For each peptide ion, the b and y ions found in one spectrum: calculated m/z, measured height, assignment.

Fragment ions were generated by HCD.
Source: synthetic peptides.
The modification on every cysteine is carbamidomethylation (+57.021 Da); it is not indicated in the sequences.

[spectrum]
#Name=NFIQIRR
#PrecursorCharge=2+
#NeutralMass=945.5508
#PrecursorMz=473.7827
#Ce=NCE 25
#m/z;Relative intensity (%);annotation
175.119;100;y1
262.119;62;b2
331.220;9;y2
343.227;7;y5^2+
375.203;30;b3
416.761;28;y6^2+
572.363;39;y4
685.447;34;y5
772.446;68;b6

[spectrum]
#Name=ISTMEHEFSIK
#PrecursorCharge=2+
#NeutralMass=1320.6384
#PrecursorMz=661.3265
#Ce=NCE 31
#m/z;Relative intensity (%);annotation
147.113;47;y1
201.123;24;b2
260.197;13;y2
302.171;9;b3
347.229;15;y3
380.703;10;y6^2+
445.224;7;y7^2+
494.297;26;y4
510.745;26;y8^2+
561.268;58;y9^2+
562.254;1;b5
604.784;100;y10^2+
623.340;23;y5
699.313;7;b6
760.399;45;y6
828.356;10;b7
889.441;38;y7
975.424;9;b8
1020.482;27;y8
1062.456;12;b9
1121.530;27;y9
1175.540;2;b10
1208.562;26;y10

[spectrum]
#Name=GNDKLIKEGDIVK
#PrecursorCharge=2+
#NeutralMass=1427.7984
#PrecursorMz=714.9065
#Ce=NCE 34
#m/z;Relative intensity (%);annotation
147.113;82;y1
172.072;21;b2
246.181;62;y2
287.099;17;b3
359.265;31;y3
415.194;34;b4
478.264;4;b9^2+
528.278;100;b5
531.314;33;y5
535.777;50;b10^2+
571.861;29;y10^2+
592.320;13;b11^2+
629.374;12;y11^2+
641.362;65;b6
641.854;6;b12^2+
660.356;42;y6
686.396;4;y12^2+
769.457;15;b7
788.451;80;y7
898.499;11;b8
901.535;86;y8
955.521;4;b9
1014.619;68;y9
1070.548;33;b10
1142.714;6;y10
1183.632;26;b11
1257.741;5;y11
1282.700;18;b12

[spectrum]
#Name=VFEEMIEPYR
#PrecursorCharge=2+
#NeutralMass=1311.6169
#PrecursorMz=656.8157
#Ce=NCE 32
#m/z;Relative intensity (%);annotation
175.119;15;y1
247.144;65;b2
338.182;3;y2
376.187;17;b3
435.235;88;y3
505.229;11;b4
564.278;62;y4
636.270;3;b5
677.362;64;y5
808.402;63;y6
937.445;66;y7
1066.487;100;y8
1213.556;18;y9

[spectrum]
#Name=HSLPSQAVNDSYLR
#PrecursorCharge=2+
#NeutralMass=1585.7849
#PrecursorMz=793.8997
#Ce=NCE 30
#m/z;Relative intensity (%);annotation
175.119;9;y1
225.098;78;b2
338.182;44;b3
522.267;2;b5
538.298;25;y4
625.312;16;y11^2+
650.326;2;b6
653.325;5;y5
681.854;13;y12^2+
721.363;3;b7
767.368;7;y6
820.431;2;b8
866.437;8;y7
937.474;12;y8
1049.501;4;b10
1065.532;5;y9
1152.564;9;y10
1249.617;100;y11
1362.701;19;y12
1449.733;14;y13

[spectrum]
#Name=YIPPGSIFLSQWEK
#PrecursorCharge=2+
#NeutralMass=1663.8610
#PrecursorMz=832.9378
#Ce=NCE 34
#m/z;Relative intensity (%);annotation
147.113;17;y1
276.155;6;y2
277.155;5;b2
462.235;9;y3
590.293;2;y4
646.338;18;y11^2+
677.325;13;y5
694.864;100;y12^2+
790.409;10;y6
937.478;13;y7
1050.562;2;y8
1137.594;5;y9
1194.615;11;y10
1291.668;21;y11
1388.721;9;y12
1389.720;5;b12

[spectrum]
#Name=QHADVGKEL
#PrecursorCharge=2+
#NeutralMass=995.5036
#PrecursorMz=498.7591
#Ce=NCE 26
#m/z;Relative intensity (%);annotation
132.102;60;y1
261.145;20;y2
266.125;40;b2
337.162;20;b3
433.212;70;b8^2+
434.730;50;y8^2+
446.261;80;y4
452.189;10;b4
545.329;70;y5
551.257;10;b5
608.279;20;b6
660.356;40;y6
731.393;100;y7
736.374;20;b7

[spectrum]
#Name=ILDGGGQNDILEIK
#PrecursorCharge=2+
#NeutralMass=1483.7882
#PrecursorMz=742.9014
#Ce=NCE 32
#m/z;Relative intensity (%);annotation
147.113;31;y1
227.175;47;b2
260.197;41;y2
342.202;17;b3
389.239;23;y3
399.224;2;b4
456.245;4;b5
486.772;1;y8^2+
502.324;38;y4
513.267;1;b6
515.282;1;y9^2+
572.304;3;y11^2+
615.408;22;y5
629.817;3;y12^2+
641.325;3;b7
686.359;7;y13^2+
730.435;13;y6
755.368;4;b8
844.477;29;y7
870.395;13;b9
972.536;7;y8
983.479;5;b10
1029.557;20;y9
1086.579;18;y10
1096.563;2;b11
1143.600;46;y11
1225.606;2;b12
1258.627;100;y12
1371.711;10;y13

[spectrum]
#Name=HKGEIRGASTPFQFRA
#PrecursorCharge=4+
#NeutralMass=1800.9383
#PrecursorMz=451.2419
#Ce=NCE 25
#m/z;Relative intensity (%);annotation
246.156;1;y2
266.161;3;b2
378.872;1;b11^3+
383.206;16;y6^2+
393.224;23;y3
425.238;2;b8^2+
468.754;6;b9^2+
519.278;100;b10^2+
521.283;47;y4
567.804;3;b11^2+
619.325;2;y11^2+
641.339;9;b12^2+
668.352;13;y5
765.404;3;y6

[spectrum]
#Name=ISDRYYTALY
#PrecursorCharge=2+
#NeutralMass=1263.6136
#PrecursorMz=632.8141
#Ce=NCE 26
#m/z;Relative intensity (%);annotation
182.081;40;y1
295.165;19;y2
450.217;2;b7^2+
472.251;2;b4
485.735;9;b8^2+
542.277;5;b9^2+
635.315;2;b5
798.378;5;b6
899.426;10;b7
970.463;100;b8
1064.505;2;y8
1083.547;48;b9
1151.537;4;y9

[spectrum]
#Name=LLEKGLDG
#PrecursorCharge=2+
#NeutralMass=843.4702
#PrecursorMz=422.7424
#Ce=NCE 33
#m/z;Relative intensity (%);annotation
191.066;35;y2
227.175;25;b2
304.150;3;y3
356.218;2;b3
361.172;3;y4
366.200;3;y7^2+
484.313;3;b4
489.267;77;y5
541.334;31;b5
618.309;100;y6
654.419;4;b6
731.393;64;y7
769.445;2;b7